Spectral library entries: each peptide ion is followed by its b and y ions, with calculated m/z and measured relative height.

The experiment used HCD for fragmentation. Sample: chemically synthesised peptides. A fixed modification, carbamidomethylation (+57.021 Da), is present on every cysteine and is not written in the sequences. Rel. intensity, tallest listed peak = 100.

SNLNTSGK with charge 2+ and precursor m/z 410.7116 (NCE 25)
147.113 [12] y1
202.082 [86] b2
204.134 [17] y2
291.166 [18] y3
315.166 [10] b3
392.214 [47] y4
506.257 [72] y5
619.341 [100] y6
733.384 [10] y7

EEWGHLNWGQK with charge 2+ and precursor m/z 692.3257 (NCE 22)
563.283 [100] y9^2
632.315 [20] y5
745.399 [20] y6
939.480 [40] y8

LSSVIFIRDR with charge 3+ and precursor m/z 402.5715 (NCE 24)
175.119 [6] y1
201.123 [7] b2
353.703 [2] y5^2
410.245 [8] y6^2
459.780 [6] y7^2
503.296 [67] y8^2
546.812 [100] y9^2

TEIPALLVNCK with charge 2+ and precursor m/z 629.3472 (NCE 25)
231.098 [78] b2
307.143 [1] y2
344.182 [20] b3
421.186 [5] y3
457.760 [49] y8^2
512.271 [1] b5
514.302 [18] y9^2
520.255 [6] y4
625.356 [2] b6
633.339 [7] y5
746.423 [6] y6
817.460 [4] y7
914.513 [100] y8
1027.597 [8] y9

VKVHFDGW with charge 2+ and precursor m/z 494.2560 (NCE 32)
205.097 [100] y1
228.171 [29] b2
262.119 [78] y2
327.239 [11] b3
363.700 [7] b6^2
377.146 [13] y3
444.722 [31] y7^2
464.298 [35] b4
524.214 [22] y4
611.366 [13] b5
661.273 [58] y5
726.393 [25] b6
760.341 [65] y6
783.415 [29] b7
888.436 [60] y7

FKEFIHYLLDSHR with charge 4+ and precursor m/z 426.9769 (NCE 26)
156.593 [11] y2^2
175.119 [17] y1
200.109 [100] y3^2
276.171 [11] b2
312.178 [8] y2
347.514 [3] y8^3
370.706 [8] y6^2
399.210 [19] y3
401.716 [11] b6^2
434.231 [3] y10^3
452.238 [17] y7^2
465.243 [8] b11^3
477.246 [11] y11^3
483.248 [11] b7^2
514.237 [33] y4
519.944 [28] y12^3
520.767 [19] y8^2
539.790 [19] b8^2
577.309 [8] y9^2
596.332 [3] b9^2
627.321 [28] y5
650.844 [8] y10^2
653.845 [25] b10^2
715.365 [3] y11^2
740.405 [8] y6

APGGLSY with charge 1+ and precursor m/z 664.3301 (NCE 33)
169.097 [35] b2
182.081 [12] y1
226.119 [15] b3
269.113 [49] y2
283.140 [88] b4
382.197 [6] y3
396.224 [100] b5
483.256 [29] b6
496.240 [3] y5
593.293 [95] y6

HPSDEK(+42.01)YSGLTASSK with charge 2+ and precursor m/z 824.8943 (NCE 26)
147.113 [4] y1
234.145 [6] y2
235.119 [75] b2
321.177 [9] y3
392.214 [5] y4
437.178 [3] b4
493.262 [8] y5
629.291 [2] b11^2
663.367 [5] y7
708.326 [1] b13^2
736.326 [4] b6
750.399 [8] y8
756.365 [100] y14^2
899.389 [4] b7
913.463 [8] y9
1083.568 [5] y10
1156.527 [5] b10
1212.611 [6] y11
1257.575 [2] b11
1327.638 [9] y12
1328.612 [6] b12
1414.670 [53] y13
1415.644 [19] b13
1502.676 [1] b14
1511.722 [10] y14

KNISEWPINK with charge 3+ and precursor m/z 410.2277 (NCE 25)
147.113 [8] y1
236.150 [45] y4^2
243.145 [6] b2
261.156 [31] y2
329.190 [3] y5^2
356.229 [11] b3
374.240 [13] y3
379.695 [3] b6^2
443.261 [6] b4
471.293 [100] y4
541.785 [2] b9^2
572.304 [54] b5
657.372 [6] y5
758.383 [8] b6

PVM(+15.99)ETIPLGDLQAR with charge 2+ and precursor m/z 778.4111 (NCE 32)
175.119 [2] y1
197.128 [7] b2
344.164 [13] b3
473.206 [12] b4
487.299 [10] y4
574.254 [10] b5
602.326 [1] y5
659.347 [6] y6
687.338 [3] b6
772.431 [3] y7
869.484 [100] y8
982.568 [12] y9
1083.616 [10] y10
1212.658 [8] y11
1359.694 [3] y12

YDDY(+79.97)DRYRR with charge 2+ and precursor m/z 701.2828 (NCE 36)
175.119 [100] y1
279.098 [9] b2
325.696 [72] y4^2
331.220 [2] y2
383.209 [1] y5^2
394.124 [9] b3
494.283 [15] y3
504.724 [49] y6^2
562.238 [52] y7^2
614.227 [17] b8^2
619.751 [4] y8^2
637.154 [4] b4
650.385 [6] y4
752.181 [7] b5
908.282 [7] b6
1071.346 [2] b7
1227.447 [9] b8

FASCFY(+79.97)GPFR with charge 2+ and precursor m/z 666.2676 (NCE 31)
175.119 [16] y1
219.113 [44] b2
306.145 [9] b3
419.240 [10] y3
433.683 [6] y6^2
476.262 [40] y4
513.699 [29] y7^2
557.215 [12] y8^2
719.291 [72] y5
866.360 [100] y6
1010.348 [2] b8
1026.390 [27] y7
1113.422 [86] y8
1184.459 [17] y9

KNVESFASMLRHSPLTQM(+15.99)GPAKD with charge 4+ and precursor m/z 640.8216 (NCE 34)
134.045 [43] y1
243.145 [22] b2
244.129 [9] y5^2
262.140 [83] y2
333.177 [13] y3
342.214 [17] b3
430.230 [48] y4
467.575 [17] b12^3
471.256 [13] b4
487.251 [96] y5
496.586 [39] b13^3
528.937 [30] b14^3
537.268 [17] y10^2
558.288 [35] b5
566.631 [13] b15^3
600.314 [17] b16^3
632.329 [39] b11^2
634.286 [61] y6
700.859 [39] b12^2
705.357 [35] b6
727.364 [9] y13^2
744.375 [100] b13^2
762.345 [22] y7
773.380 [13] y21^3
776.394 [22] b7
783.906 [13] y14^2
849.427 [43] y15^2
863.393 [52] y8
892.943 [26] y16^2
899.967 [22] b16^2
928.461 [13] y17^2